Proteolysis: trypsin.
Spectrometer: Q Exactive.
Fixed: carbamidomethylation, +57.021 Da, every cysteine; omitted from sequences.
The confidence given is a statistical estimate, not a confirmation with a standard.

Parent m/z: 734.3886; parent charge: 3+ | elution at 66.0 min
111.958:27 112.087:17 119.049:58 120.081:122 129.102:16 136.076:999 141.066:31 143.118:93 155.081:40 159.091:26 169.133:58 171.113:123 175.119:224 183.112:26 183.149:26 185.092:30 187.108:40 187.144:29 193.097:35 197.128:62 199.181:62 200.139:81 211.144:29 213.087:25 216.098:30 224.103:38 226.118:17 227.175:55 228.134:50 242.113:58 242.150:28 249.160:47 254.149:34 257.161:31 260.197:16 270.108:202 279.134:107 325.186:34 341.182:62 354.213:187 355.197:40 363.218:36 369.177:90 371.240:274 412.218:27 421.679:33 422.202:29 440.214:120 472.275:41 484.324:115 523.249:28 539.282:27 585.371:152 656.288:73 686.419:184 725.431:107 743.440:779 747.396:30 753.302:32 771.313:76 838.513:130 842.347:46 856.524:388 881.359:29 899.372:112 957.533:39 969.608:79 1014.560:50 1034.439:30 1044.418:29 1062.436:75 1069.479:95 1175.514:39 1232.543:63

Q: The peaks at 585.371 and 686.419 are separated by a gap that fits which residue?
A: Between the peaks lies a gap of 101.048, matching threonine (T), for which the residue mass is 101.048.

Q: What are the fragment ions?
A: 175.119 = y1; 371.240 = y3; 484.324 = y4; 585.371 = y5; 686.419 = y6; 743.440 = y7; 856.524 = y8; 969.608 = y9; 171.113 = b2; 325.186 = b4; 440.214 = b5; 539.282 = b6; 1069.479 = b12; 1232.543 = b13; 257.161 = y2-NH3; 354.213 = y3-NH3; 725.431 = y7-H2O; 363.218 = y7-H2O 2+; 838.513 = y8-H2O; 422.202 = b5-H2O; 143.118 = a2; 412.218 = a5; 155.081 = int. PG; 169.133 = int. PV-CO; 183.149 = int. IP-CO; 197.128 = int. PV; 199.181 = int. IL-CO; 211.144 = int. IP; 226.118 = int. APG; 227.175 = int. IL; 270.108 = int. PGD; 369.177 = int. PGDV; 112.087 = R-NH3 immonium; 136.076 = Y immonium

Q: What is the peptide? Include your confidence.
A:
1. VAPGDVATDDAGYILGTTIPVR | almost certain

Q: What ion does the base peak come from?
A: The peak at m/z 136.076 is Y immonium: the immonium ion of tyrosine.